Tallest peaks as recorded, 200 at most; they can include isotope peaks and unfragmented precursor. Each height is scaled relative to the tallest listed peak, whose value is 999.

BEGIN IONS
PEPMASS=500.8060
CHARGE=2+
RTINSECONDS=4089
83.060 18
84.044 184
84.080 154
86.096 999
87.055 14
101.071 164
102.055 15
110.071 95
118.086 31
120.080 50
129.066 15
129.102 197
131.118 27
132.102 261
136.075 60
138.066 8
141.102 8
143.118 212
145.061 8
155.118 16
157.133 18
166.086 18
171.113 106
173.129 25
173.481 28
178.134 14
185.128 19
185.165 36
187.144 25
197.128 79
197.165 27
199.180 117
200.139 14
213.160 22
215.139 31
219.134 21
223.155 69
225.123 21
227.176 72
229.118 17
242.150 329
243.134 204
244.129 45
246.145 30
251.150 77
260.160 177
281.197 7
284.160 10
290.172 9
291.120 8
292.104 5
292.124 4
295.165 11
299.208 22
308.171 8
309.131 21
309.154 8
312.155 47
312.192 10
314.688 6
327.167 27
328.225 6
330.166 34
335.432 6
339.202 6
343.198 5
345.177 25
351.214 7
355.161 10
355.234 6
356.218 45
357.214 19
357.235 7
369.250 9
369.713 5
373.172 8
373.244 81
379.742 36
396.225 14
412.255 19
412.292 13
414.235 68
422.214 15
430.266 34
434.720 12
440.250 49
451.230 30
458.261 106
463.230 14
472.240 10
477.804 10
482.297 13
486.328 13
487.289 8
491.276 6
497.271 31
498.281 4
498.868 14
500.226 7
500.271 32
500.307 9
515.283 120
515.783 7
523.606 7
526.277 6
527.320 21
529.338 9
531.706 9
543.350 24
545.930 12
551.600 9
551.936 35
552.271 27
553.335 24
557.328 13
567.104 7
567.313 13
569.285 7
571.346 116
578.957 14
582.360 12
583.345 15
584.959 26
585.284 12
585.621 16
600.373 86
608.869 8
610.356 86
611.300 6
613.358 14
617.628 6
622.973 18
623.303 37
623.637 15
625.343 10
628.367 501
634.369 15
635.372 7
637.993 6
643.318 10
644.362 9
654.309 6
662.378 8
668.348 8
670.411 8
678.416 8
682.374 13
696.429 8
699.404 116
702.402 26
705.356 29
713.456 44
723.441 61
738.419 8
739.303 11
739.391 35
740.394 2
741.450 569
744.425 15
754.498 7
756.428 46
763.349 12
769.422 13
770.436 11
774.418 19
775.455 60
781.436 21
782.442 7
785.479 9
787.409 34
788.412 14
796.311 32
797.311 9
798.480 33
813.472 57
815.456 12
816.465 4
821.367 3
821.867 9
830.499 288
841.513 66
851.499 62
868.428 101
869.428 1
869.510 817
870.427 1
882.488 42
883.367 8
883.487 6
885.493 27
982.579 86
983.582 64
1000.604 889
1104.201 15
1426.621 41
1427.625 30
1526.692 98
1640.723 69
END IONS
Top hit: AVKDTILQL, probability 99%
Modifications: none
Chemical formula: C45H81N11O14
Monoisotopic mass: 999.5964 Da
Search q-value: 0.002
Precursor neutral mass: 999.597 Da
Order taken from the database: A1-V2
Fragment annotation:
86.096: imm. L/I
1000.604: parent
869.510: b8
741.450: b7
628.367: b6
830.499: y7
132.102: y1
143.118: a2
243.134: y2-NH3
84.044: imm. Q-NH3
260.160: y2
101.071: imm. Q
84.080: imm. K-NH3
515.283: b5
199.180: internal IL-CO
171.113: b2
458.261: internal KDTI
600.373: a6
610.356: b6-H2O
373.244: y3
197.128: internal TI-H2O
227.176: internal IL
414.235: b4
841.513: a8
851.499: b8-H2O
723.441: b7-H2O
813.472: y7-NH3
312.155: internal DTI-H2O
244.129: internal KD
356.218: y3-NH3
713.456: a7
330.166: internal DTI
497.271: b5-H2O
215.139: internal TI
327.167: internal KDT-H2O
702.402: y6
345.177: internal KDT
187.144: internal TI-CO
299.208: b3
396.225: b4-H2O
486.328: y4
487.289: a5
281.197: b3-H2O
314.688: b6++
328.225: internal TIL
355.234: y3-H2O
343.198: internal VKD
Looks chimeric with: GLAHFVNEI/2 at m/z 500.27, with b3 242.150, b5 526.277, b6 625.343, b7 739.391, b8 868.428

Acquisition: This sample is of Homo sapiens origin. The sample: run type: fraction series; strain: SK-N-MC expressing HLA-A*02:01; material: cells; health: Ewing sarcoma; treatment: untreated; extract: HLA class I peptides (bb7.2 immunoprecipitation); fraction: 5. No protease was used to prepare these peptides. The data come from Orbitrap Fusion.